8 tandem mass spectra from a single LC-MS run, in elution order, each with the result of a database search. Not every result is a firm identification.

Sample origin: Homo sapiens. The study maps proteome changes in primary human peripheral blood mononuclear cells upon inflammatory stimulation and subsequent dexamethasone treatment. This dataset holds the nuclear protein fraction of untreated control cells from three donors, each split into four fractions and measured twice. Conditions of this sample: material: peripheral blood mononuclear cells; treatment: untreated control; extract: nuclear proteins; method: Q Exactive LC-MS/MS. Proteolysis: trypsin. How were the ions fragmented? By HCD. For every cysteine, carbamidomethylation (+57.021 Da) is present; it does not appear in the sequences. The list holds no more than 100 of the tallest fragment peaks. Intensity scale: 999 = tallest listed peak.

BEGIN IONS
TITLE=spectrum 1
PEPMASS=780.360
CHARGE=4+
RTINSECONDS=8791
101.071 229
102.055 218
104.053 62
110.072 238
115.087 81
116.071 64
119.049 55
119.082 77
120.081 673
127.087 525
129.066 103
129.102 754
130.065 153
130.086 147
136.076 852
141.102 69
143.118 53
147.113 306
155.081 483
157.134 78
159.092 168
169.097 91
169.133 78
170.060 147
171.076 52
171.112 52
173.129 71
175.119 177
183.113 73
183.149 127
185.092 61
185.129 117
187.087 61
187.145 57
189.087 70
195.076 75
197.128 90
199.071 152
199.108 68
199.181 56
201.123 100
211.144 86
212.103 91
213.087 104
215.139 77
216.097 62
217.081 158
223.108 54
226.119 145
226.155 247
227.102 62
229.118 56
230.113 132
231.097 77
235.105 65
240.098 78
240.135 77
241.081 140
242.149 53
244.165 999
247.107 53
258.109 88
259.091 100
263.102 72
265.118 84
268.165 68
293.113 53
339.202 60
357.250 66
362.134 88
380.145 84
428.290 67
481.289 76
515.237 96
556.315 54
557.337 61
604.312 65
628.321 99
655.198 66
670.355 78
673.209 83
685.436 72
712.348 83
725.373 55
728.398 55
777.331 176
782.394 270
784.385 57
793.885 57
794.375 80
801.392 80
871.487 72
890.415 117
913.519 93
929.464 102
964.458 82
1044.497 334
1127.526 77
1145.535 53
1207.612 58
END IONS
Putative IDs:
  GPLGRWDFDTQEEYSEYMNNKEALPK selected as M+1: 0.60
  GPLGRWDFDTQ[Deamidated]EEYSEYMNNKEALPK: 0.30
A deamidated peptide is hard to tell from a heavier isotope of the unmodified one.
Annotation (first sequence): y2 (244.165), Imm-Y (136.076), y1-H2O (129.102), Imm-F (120.081), a2 (127.087), b2 (155.081), b9 (1044.497), y1 (147.113), b7 (782.394), y2-H2O (226.155), Imm-Q (101.071), Imm-E (102.055), Imm-W (159.092), int. DT (217.081), int. DT-H2O (199.071), y1-NH3 (130.086), int. EE-H2O (241.081), int. TQ (230.113), int. PL-CO (183.149), int. AL (185.129), b8 (929.464), int. EE (259.091), int. GRWD (515.237), y8 (913.519), int. TQ-H2O (212.103), int. QE (258.109), int. EYS-H2O (362.134), int. PL (211.144), int. EYS (380.145), int. EY-CO (265.118), y12 2+ (712.348), int. AL-CO (157.134), int. QE-H2O (240.098), b10-H2O (1127.526), int. EE-CO (231.097), b5 (481.289), int. DF (263.102), int. DT-CO (189.087), b3 (268.165), y4 (428.290), y3 (357.250), y10 2+ (604.312), Imm-M (104.053), y5 (557.337), y10 (1207.612), y13 2+ (793.885), int. PLGRWD (725.373), int. LG-CO (143.118), int. EY (293.113), b10 (1145.535), int. LG (171.112)

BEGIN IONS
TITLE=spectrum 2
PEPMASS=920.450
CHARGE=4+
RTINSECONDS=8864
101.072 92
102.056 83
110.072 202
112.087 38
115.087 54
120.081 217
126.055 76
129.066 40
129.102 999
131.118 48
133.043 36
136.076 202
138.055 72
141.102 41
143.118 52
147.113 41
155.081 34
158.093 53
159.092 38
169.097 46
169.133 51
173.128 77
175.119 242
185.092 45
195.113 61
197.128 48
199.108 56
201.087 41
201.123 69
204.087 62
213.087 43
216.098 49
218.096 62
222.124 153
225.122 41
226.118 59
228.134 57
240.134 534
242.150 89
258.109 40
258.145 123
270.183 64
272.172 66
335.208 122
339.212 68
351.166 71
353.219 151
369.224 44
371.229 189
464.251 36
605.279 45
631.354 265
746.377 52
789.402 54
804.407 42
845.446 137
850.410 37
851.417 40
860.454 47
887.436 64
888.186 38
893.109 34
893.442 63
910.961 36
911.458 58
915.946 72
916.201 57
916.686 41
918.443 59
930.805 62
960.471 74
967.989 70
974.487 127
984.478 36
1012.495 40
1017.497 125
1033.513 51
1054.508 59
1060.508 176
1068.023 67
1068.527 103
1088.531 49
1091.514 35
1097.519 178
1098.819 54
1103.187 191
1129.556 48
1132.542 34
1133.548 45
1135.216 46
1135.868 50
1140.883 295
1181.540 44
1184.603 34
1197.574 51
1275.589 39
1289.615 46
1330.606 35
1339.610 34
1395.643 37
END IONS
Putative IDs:
  EKLQEEMLQREEAENTLQSFRQDVDNASLAR selected as M+1: 0.80
  anything else: 0.20
Annotation: b2-H2O (240.134), y29 3+ (1140.883), y6 (631.354), y1 (175.119), Imm-F (120.081), y28 3+ (1103.187), b3 (371.229), y27 3+ (1060.508), b3-H2O (353.219), y8 (845.446), y25 3+ (974.487), y26 3+ (1017.497), b2 (258.145), y19 2+ isotope (1068.527), Imm-Q (101.072), int. LQ (242.150), a1 (102.056), int. SL-CO (173.128), y9 (960.471), p-NH3 4+ (915.946), y17 2+ (967.989), int. SL (201.123), y19 2+ (1068.023), y23 3+ isotope (893.442), y24 3+ (930.805), b26 3+ (1054.508), y16 2+ isotope (911.458), p-NH3 4+ isotope (916.201), y1-NH3 (158.093), y7 (746.377), y10 (1088.531), int. NT (216.098), b9 (1129.556), y15 2+ (860.454), int. EA (201.087), int. QE (258.109), Imm-R-NH3 (112.087), y22 3+ (850.410), b8-NH3 (984.478), y16 2+ (910.961), b18-H2O 2+ (1091.514), y23 3+ (893.109), y20 2+ (1132.542)

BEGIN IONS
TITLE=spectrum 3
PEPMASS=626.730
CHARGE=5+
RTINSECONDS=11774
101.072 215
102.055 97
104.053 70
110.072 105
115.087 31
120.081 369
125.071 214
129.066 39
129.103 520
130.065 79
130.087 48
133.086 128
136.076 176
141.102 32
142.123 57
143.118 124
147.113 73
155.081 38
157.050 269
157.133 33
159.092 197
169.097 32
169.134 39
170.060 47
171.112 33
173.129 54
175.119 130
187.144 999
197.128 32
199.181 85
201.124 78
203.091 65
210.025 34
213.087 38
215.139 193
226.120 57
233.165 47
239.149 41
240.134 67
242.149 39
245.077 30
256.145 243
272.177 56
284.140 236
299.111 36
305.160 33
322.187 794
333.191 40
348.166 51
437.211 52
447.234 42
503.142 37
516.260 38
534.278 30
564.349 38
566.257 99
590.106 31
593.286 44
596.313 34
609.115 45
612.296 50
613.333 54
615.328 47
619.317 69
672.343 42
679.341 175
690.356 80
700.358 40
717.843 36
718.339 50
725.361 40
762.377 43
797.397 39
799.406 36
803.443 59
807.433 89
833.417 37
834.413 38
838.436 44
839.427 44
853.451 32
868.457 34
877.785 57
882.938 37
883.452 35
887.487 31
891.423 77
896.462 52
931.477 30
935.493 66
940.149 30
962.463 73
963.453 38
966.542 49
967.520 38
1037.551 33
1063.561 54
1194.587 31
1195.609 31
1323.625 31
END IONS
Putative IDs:
  TIPWLEDRVPQKTIQEMQQKLEDFR selected as M+1: 0.85
  anything else: 0.15
Annotation: a2 (187.144), y2 (322.187), Imm-F (120.081), Imm-Q (101.072), Imm-W (159.092), b2 (215.139), y5 (679.341), y1 (175.119), y4 (566.257), Imm-E (102.055), y6 (807.433), Imm-M (104.053), y7 (935.493), y21 3+ (877.785), y8 (1063.561), y3 (437.211), y11-NH3 2+ isotope (718.339), int. PWLEDR (797.397), int. MQQK (516.260), y13 2+ (833.417), y11-NH3 2+ (717.843), y2-NH3 (305.160), b2-H2O (197.128), y10 (1323.625), y9 (1194.587)

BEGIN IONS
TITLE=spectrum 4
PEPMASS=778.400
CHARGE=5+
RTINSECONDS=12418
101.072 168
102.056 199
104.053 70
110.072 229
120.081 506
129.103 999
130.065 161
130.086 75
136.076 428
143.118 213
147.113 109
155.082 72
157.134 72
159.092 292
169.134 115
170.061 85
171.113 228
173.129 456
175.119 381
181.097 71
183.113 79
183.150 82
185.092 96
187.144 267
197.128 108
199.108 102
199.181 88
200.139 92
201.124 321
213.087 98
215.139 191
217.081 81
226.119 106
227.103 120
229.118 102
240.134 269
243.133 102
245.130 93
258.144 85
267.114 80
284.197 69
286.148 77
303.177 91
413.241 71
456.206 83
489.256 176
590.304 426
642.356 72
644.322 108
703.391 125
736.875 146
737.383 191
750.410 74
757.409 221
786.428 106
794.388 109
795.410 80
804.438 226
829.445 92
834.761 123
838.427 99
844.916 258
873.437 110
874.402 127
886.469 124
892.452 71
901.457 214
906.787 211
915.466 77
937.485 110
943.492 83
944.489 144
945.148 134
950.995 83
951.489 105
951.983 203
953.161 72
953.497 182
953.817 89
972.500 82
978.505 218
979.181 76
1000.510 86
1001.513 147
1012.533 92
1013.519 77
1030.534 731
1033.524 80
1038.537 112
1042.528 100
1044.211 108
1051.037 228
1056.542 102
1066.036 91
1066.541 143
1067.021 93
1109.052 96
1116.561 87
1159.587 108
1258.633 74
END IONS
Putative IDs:
  LGIEKTDPTTLTDEEIN[Deamidated]RFARLDIDPETITWQR: 0.95
Annotation: y8 (1030.534), Imm-F (120.081), y4 (590.304), y1 (175.119), Imm-W (159.092), b2 (171.113), y6 (804.438), b7 (757.409), y24 3+ (978.505), a2 (143.118), Imm-E (102.056), b25 3+ (953.497), y3 (489.256), Imm-Q (101.072), y17 2+ (1066.541), y5 (703.391), b10-H2O (1038.537), b9-H2O (937.485), y21 3+ (873.437), y6-H2O (786.428), b10 (1056.542), y3 2+ (245.130), y8-H2O (1012.533), y2 (303.177), y28 3+ (1116.561), y16-NH3 2+ (1000.510), y2-NH3 (286.148), y8-NH3 (1013.519), y7-H2O (915.466), y10 (1258.633), b4 (413.241), b3 (284.197)

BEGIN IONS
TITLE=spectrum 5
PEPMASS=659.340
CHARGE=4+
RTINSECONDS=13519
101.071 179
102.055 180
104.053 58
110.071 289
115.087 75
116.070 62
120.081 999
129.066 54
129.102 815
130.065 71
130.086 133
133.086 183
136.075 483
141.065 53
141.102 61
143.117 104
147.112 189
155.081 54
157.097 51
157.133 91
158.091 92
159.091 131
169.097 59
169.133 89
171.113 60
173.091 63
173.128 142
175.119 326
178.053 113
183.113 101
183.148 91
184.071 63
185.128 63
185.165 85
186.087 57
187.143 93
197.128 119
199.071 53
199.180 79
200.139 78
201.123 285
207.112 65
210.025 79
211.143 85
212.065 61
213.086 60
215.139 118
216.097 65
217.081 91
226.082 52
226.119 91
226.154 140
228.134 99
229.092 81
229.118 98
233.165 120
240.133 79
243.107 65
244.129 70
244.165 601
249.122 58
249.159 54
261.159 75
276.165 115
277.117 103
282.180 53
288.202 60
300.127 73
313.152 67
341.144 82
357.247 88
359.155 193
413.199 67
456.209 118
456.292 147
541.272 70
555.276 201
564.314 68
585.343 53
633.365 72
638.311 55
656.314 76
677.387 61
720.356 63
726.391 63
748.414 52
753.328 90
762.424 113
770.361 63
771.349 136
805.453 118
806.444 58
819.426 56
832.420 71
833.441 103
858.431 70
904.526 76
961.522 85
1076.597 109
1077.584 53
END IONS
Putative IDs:
  KDDPVTNLNN[Deamidated]AFEVAEKYLDIPK: 0.45
  KDDPVTN[Deamidated]LNNAFEVAEKYLDIPK: 0.40
  KDDPVTNLN[Deamidated]NAFEVAEKYLDIPK: 0.10
The site of the modification is ambiguous.
Annotation (first sequence): Imm-F (120.081), y1-H2O (129.102), y2 (244.165), Imm-Y (136.075), b5 (555.276), b3 (359.155), y1 (147.112), Imm-E (102.055), y2-H2O (226.154), b14-NH3 2+ (771.349), y1-NH3 (130.086), b4 (456.209), y9 (1076.597), b2-H2O (226.119), b7-NH3 (753.328), y3 (357.247), b3-H2O (341.144), b6 (656.314), b2 (244.129), int. DPVT (413.199), y12 2+ (726.391), b7 (770.361), y14 2+ (819.426), b6-H2O (638.311), y6 (748.414)
Probable second peptide in the scan: IGGQVHAVQALVQLFLER [z=3] - b2 (171.113), y1 (175.119), b3 (228.134), y4 (564.314), b8 (762.424), y6 (805.453), y7 (904.526), b10 (961.522)

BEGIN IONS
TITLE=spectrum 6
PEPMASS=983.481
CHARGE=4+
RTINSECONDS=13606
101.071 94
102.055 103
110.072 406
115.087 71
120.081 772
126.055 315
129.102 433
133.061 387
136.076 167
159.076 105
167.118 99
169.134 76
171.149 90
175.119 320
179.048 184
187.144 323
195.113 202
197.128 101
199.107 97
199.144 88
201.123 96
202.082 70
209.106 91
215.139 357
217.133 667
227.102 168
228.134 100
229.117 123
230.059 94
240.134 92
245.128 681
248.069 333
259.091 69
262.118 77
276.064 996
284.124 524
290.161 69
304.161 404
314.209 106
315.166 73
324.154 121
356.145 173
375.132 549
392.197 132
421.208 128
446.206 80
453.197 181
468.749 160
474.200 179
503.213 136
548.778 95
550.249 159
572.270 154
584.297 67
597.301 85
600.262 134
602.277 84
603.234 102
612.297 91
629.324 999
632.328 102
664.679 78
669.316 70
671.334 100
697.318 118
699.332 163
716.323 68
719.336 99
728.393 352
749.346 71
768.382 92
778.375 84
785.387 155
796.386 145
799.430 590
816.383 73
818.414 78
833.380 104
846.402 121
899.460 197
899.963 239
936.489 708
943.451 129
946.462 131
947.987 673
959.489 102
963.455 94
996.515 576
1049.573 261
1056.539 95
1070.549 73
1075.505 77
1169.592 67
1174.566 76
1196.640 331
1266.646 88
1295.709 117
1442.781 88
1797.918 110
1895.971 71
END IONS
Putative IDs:
  N[Deamidated]CVVELNFGQKEEPFFPPPEEFVFIHAVPVEER: 0.99
Annotation: y5 (629.324), b2 (276.064), Imm-F (120.081), y8 (936.489), int. PF (245.128), y16 2+ (947.987), int. PF-CO (217.133), y7 (799.430), y17 2+ (996.515), b3 (375.132), Imm-H (110.072), y2 (304.161), y6 (728.393), a2 (248.069), y10 (1196.640), y1 (175.119), y9 (1049.573), y15 2+ isotope (899.963), int. PP (195.113), y15 2+ (899.460), int. PPEE (453.197), b4 (474.200), int. EEP (356.145), int. EP (227.102), int. PPEEFV (699.332), y8 2+ (468.749), int. PPPEE (550.249), int. EEPF (503.213), int. PPEEF (600.262), int. PFF (392.197), int. PPPE (421.208), int. VE (229.117), int. PPE (324.154), int. PPPEEF (697.318), y11 (1295.709), y15 (1797.918), Imm-E (102.055), y16 3+ (632.328), int. VP (197.128), int. LN (228.134), int. PP-CO (167.118), int. EP-CO (199.107), int. VE-CO (201.123), Imm-Q (101.071), y5-NH3 (612.297), int. VV-CO (171.149), int. VV (199.144), y12 (1442.781), int. PEEFV (602.277), a4 (446.206), y17 3+ (664.679), int. NF (262.118), int. VP-CO (169.134), y5 2+ (315.166), int. PEEFVF (749.346), int. EE (259.091), b6 (716.323)

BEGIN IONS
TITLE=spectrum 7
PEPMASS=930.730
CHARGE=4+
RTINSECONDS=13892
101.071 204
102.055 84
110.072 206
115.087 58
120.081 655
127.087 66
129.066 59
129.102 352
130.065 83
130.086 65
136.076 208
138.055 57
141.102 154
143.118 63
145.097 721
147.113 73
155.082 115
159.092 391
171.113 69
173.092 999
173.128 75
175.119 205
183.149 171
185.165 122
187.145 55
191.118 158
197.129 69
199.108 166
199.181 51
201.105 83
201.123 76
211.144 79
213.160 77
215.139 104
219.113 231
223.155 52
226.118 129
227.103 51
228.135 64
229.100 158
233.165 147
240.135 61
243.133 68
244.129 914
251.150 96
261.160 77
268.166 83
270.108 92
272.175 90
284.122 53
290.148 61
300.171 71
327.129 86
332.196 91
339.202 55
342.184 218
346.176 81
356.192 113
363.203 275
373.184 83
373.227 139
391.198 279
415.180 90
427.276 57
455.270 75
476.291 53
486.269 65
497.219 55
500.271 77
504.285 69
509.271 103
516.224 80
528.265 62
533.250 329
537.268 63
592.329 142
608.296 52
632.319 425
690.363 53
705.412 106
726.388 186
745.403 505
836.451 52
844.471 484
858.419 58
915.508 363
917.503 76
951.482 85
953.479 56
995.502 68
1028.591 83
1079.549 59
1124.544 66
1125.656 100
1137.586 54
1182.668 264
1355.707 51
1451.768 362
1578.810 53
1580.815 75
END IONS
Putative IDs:
  TAAFIWPMLIHIMDQ[Deamidated]KELEPGDGPIAVIVCPTR: 0.80
  TAAFIWPMLIHIMDQKELEPGDGPIAVIVCPTR selected as M+1: 0.15
A deamidated peptide is hard to tell from a heavier isotope of the unmodified one.
Annotation (first sequence): b2 (173.092), b3 (244.129), a2 (145.097), Imm-F (120.081), y6 (745.403), y7 (844.471), y5 (632.319), Imm-W (159.092), y8 (915.508), y14 (1451.768), y4 (533.250), b4 (391.198), a4 (363.203), y11 (1182.668), int. AF (219.113), int. PML (342.184), Imm-H (110.072), y1 (175.119), y14 2+ (726.388), int. PI-CO (183.149), int. PT (199.108), int. AF-CO (191.118), int. PM (229.100), int. FI-CO (233.165), int. PMLIH (592.329), b3-H2O (226.118), int. VI-CO (185.165), b2-H2O (155.082), y3-NH3 (356.192), int. PMLIHI (705.412), int. EL-CO (215.139), y10 (1125.656), int. IH (251.150), int. PGD (270.108), int. AFI (332.196), int. WPM (415.180), int. IW-CO (272.175), int. PGDG (327.129), Imm-E (102.055), int. GPI (268.166), y9 (1028.591), int. PM-CO (201.105), b4-H2O (373.184), y4-NH3 (516.224), int. PI (211.144), int. Q[Deamidated]KEL (500.271), int. FI (261.160), int. VI (213.160), y15 (1580.815), int. PMLI (455.270), int. IW (300.171), b5 (504.285), int. AV (171.113), int. EL (243.133), b5-H2O (486.269), int. PGDGPI (537.268), int. AV-CO (143.118), int. IWPM (528.265), int. AAF (290.148), int. HIMD (497.219), int. GPIA (339.202), b6 (690.363), int. EPG (284.122), int. IH-CO (223.155), int. EP (227.103)

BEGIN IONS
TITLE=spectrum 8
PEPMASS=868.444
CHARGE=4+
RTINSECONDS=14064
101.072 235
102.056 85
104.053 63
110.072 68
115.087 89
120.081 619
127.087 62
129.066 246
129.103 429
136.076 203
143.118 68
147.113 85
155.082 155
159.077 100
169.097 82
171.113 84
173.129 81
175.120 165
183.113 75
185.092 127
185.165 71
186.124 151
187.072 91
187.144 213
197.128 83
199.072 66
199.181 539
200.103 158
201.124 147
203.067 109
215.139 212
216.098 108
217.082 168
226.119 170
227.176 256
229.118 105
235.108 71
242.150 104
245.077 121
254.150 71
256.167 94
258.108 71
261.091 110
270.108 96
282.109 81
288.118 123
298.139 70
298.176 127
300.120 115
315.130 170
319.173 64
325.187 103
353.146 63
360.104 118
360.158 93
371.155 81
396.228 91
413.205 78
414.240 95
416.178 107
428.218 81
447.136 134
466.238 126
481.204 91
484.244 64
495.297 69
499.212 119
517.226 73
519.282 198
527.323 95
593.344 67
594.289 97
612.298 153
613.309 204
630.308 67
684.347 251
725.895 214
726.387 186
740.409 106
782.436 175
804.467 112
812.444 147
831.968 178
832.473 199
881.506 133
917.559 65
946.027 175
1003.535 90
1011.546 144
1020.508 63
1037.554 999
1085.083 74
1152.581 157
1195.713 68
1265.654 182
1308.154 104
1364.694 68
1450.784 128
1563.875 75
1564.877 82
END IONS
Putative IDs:
  GAADTTIILSDEDFMEVVLGKLDPQKAFFSGR: 0.99
Annotation: y9 (1037.554), Imm-F (120.081), int. II-CO (199.181), int. II (227.176), y6 (684.347), b2 (129.066), a2 (101.072), y13 2+ (725.895), int. TI-CO (187.144), int. TI (215.139), y5 (613.309), y15 2+ isotope (832.473), y9 2+ (519.282), y11 (1265.654), y15 2+ (831.968), y14 2+ (782.436), y17 2+ (946.027), b4 (315.130), int. PQ (226.119), int. DT (217.082), y1 (175.120), b3 (200.103), y10 (1152.581), b7-H2O (612.298), int. GK (186.124), y7 (812.444), int. LS (201.124), y18 2+ (1011.546), int. SDED (447.136), y16 2+ (881.506), y13 (1450.784), y4 (466.238), int. ADT (288.118), int. DE (245.077), b6-H2O (499.212), int. DED (360.104), int. ME (261.091), int. SD (203.067), b5 (416.178), int. EV (229.118), y23 2+ (1308.154), int. AD-CO (159.077), int. ADT-H2O (270.108), int. MEV (360.158), int. AD (187.072), Imm-E (102.056), int. LG (171.113), int. TI-H2O (197.128), y14 isotope (1564.877), int. LS-CO (173.129), int. LS-H2O (183.113), y14 (1563.875), y19 2+ (1085.083), b6 (517.226), int. AAD (258.108), int. FS (235.108), int. LG-CO (143.118), y24 2+ (1364.694), b7 (630.308), int. DT-H2O (199.072), y3 (319.173), Imm-M (104.053)